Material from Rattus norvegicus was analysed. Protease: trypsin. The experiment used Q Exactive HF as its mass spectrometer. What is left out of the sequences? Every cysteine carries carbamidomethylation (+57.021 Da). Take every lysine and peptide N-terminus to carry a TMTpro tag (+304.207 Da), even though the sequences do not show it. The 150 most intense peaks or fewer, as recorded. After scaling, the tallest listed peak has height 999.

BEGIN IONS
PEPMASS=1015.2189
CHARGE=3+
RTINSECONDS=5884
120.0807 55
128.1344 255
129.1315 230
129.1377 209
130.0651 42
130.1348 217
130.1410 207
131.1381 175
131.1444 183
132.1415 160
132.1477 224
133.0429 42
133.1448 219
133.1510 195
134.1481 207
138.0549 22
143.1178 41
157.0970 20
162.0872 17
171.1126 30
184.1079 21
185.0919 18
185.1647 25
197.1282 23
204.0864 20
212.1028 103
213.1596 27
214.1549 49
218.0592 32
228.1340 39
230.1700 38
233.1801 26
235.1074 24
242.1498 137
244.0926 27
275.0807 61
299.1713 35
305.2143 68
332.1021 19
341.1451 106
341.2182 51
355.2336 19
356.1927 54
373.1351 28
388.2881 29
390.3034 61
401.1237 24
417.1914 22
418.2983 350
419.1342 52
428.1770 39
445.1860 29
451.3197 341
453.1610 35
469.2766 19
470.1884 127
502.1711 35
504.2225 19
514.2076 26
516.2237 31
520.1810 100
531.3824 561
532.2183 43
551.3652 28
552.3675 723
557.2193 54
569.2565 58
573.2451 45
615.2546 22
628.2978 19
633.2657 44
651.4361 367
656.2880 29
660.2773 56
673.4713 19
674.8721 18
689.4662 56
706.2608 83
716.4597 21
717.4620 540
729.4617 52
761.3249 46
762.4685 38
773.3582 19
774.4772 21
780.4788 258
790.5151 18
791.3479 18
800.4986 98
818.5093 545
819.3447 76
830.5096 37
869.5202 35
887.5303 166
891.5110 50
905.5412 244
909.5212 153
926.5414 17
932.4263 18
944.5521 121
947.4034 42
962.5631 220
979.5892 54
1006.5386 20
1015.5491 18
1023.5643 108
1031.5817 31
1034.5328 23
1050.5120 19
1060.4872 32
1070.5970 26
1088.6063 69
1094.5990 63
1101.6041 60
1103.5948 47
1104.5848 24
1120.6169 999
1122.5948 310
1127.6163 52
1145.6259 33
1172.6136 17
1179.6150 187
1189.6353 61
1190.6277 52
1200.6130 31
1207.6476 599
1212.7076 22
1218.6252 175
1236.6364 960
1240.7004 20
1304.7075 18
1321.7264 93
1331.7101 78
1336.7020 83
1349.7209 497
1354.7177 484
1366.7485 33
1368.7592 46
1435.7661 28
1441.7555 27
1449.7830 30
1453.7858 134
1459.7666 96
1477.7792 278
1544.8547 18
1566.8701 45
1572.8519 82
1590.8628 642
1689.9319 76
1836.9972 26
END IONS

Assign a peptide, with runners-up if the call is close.
1. IIWTSGCGGLQLVFSPNEEVTK | 99%

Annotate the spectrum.
mz,ion
120.0807,immonium F
128.1344,reporter
129.1315,reporter
129.1377,reporter
130.1348,reporter
130.1410,reporter
131.1381,reporter
131.1444,reporter
132.1415,reporter
132.1477,reporter
133.0429,immonium C(cam)
133.1448,reporter
133.1510,reporter
134.1481,reporter
143.1178,internal-GL-28
157.0970,internal-SP-28
171.1126,internal-GL
184.1079,internal-PN-28
185.0919,internal-SP
185.1647,internal-LV-28
212.1028,internal-PN
213.1596,internal-LV
214.1549,internal-LQ-28
218.0592,internal-GC
228.1340,internal-GGL
235.1074,internal-FS
242.1498,internal-LQ
244.0926,internal-NE
275.0807,internal-GCG
299.1713,internal-GLQ
305.2143,tag ion
332.1021,internal-GCGG
341.1451,internal-PNE
341.2182,internal-QLV
355.2336,internal-LQL
356.1927,internal-GGLQ
373.1351,internal-NEE
390.3034,a(1)
418.2983,b(1)
428.1770,internal-SPNE
451.3197,y(1)
470.1884,internal-PNEE
531.3824,b(2)
552.3675,y(2)
569.2565,internal-PNEEV
651.4361,y(3)
689.4662,a(3)
717.4620,b(3)
762.4685,y(4)-18
780.4788,y(4)
790.5151,a(4)
800.4986,b(4)-18
818.5093,b(4)
887.5303,b(5)-18
891.5110,y(5)-18
905.5412,b(5)
909.5212,y(5)
944.5521,b(6)-18
962.5631,b(6)
1006.5386,y(6)-17
1023.5643,y(6)
1094.5990,a(7)
1103.5948,y(7)-17
1104.5848,b(7)-18
1120.6169,y(7)
1122.5948,b(7)
1179.6150,b(8)
1189.6353,y(8)-18
1207.6476,y(8)
1218.6252,b(9)-18
1236.6364,b(9)
1321.7264,a(10)
1331.7101,b(10)-18
1336.7020,y(9)-18
1349.7209,b(10)
1354.7177,y(9)
1435.7661,y(10)-18
1449.7830,a(11)
1453.7858,y(10)
1459.7666,b(11)-18
1477.7792,b(11)
1566.8701,y(11)
1572.8519,b(12)-18
1590.8628,b(12)
1689.9319,b(13)
1836.9972,b(14)